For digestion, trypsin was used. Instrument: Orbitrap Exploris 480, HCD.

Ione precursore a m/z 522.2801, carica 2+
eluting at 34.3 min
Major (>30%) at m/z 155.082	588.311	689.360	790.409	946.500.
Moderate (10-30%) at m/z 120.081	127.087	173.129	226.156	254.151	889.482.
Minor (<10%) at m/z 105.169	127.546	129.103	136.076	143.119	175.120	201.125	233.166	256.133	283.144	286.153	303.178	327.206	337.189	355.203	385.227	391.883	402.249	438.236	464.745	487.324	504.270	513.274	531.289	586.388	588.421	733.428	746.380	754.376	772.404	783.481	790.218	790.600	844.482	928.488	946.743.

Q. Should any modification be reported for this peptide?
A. The answer is no.

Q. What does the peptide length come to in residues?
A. 10 residues in total.

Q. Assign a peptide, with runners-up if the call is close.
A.
1. PGVTTGEVQR, probability 99%

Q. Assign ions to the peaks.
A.
127.087,a2
155.082,b2
173.129,int(VT-CO)
175.120,y1
201.125,int(VT)
226.156,a3
254.151,b3
286.153,y2-NH3
303.178,y2
327.206,a4
337.189,b4-H2O
355.203,b4
402.249,y3
438.236,b5-H2O
464.745,y9-H2O++
513.274,b6
531.289,y4
588.311,y5
689.360,y6
772.404,y7-H2O
790.409,y7
889.482,y8
928.488,y9-H2O
946.500,y9

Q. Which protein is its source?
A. FAD-binding protein (GFC01_11545, A0A6N7IS55, Desulfofundulus thermobenzoicus), residues 117 to 126.

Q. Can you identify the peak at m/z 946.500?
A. The m/z 946.500 peak is y9, meaning the last 9 residues (GVTTGEVQR), charge 1+.